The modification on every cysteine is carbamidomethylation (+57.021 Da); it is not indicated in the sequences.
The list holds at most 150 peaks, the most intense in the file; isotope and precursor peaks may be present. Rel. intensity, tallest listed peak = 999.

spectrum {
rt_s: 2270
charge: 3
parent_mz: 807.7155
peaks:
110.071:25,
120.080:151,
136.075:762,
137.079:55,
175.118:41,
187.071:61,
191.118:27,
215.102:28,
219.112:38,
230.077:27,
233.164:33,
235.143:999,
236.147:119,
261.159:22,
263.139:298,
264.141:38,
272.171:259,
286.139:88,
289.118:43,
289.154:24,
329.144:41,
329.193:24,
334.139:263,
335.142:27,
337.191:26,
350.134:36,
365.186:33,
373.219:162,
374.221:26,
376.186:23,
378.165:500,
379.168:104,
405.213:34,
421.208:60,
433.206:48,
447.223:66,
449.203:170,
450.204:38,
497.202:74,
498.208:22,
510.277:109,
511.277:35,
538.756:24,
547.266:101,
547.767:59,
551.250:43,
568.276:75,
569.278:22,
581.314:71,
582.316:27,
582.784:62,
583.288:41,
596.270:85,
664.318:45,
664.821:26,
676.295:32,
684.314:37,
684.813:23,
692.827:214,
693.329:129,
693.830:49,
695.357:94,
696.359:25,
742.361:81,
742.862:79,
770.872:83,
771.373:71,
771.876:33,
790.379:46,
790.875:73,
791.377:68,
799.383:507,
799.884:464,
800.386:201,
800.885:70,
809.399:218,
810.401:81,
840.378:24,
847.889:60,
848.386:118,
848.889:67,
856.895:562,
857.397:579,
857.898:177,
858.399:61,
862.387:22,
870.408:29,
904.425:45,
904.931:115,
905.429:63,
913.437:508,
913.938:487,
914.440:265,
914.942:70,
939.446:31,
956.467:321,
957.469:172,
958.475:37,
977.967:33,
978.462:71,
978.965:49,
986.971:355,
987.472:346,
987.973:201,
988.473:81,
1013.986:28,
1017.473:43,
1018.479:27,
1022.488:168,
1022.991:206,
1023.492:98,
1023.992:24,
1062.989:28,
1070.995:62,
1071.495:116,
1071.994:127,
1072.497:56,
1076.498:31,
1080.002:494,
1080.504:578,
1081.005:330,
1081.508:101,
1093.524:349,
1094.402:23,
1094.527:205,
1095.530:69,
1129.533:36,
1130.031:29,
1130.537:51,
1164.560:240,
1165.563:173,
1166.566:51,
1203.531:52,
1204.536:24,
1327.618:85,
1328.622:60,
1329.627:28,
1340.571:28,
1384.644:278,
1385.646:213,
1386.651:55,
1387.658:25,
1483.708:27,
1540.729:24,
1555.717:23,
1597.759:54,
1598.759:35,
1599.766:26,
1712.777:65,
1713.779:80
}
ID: VYFATMNTTTQQPEDGEFTLK, low
Neutral mass: 2420.125 Da
What each peak is: 120.080 (F immonium) | 136.075 (Y immonium) | 137.079 (Y immonium iso1) | 235.143 (a2) | 236.147 (a2 iso1) | 263.139 (b2) | 264.141 (b2 iso1) | 334.139 (internal GEF) | 335.142 (internal GEF iso1) | 378.165 (internal EFT) | 379.168 (internal EFT iso1) | 405.213 (y7++) | 809.399 (y7) | 810.401 (y7 iso1) | 1017.473 (y9-H2O) | 1018.479 (y9-H2O iso1) | 1070.995 (y19-H2O++) | 1071.495 (y19-NH3++) | 1071.994 (y19-NH3++ iso1) | 1072.497 (y19-NH3++ iso2) | 1080.002 (y19++) | 1080.504 (y19++ iso1) | 1081.005 (y19++ iso2) | 1081.508 (y19++ iso3) | 1130.537 (b10) | 1483.708 (b13)

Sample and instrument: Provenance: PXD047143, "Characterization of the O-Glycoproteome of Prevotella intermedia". Taxonomy: Prevotella intermedia ATCC 25611 = DSM 20706. Sample details: strain: ATCC 25611. Cleavage enzyme: trypsin. The instrument used was Orbitrap Fusion Lumos.